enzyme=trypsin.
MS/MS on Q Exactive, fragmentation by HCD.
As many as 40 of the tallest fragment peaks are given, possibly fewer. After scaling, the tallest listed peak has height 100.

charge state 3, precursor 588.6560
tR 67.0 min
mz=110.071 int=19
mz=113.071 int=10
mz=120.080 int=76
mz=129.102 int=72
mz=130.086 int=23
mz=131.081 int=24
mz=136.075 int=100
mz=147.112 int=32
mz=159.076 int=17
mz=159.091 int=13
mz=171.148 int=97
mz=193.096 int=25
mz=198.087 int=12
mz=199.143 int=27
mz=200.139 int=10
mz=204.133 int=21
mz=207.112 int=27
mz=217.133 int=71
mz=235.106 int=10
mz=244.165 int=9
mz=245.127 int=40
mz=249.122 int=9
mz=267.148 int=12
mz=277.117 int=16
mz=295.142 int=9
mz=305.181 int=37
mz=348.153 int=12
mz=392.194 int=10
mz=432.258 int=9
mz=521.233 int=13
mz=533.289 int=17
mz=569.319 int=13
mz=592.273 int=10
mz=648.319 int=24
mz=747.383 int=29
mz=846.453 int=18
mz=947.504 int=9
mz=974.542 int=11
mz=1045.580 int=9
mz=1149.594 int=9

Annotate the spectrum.
147.112 = y1 | 204.133 = y2 | 305.181 = y3 | 533.289 = y5 | 267.148 = y5 2+ | 648.319 = y6 | 747.383 = y7 | 846.453 = y8 | 974.542 = y9 | 1045.580 = y10 | 199.143 = b2 | 129.102 = y1-H2O | 130.086 = y1-NH3 | 171.148 = a2 | 131.081 = internal TG-CO | 159.076 = internal TG | 200.139 = internal AK | 217.133 = internal PF-CO | 245.127 = internal PF | 249.122 = internal FE-CO | 277.117 = internal FE | 295.142 = internal FF | 348.153 = internal FEA | 392.194 = internal PFF | 521.233 = internal PFFE | 592.273 = internal PFFEA | 120.080 = imm. F

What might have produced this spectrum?
VVPFFEAKVVDLDTGK
Confidence: 99%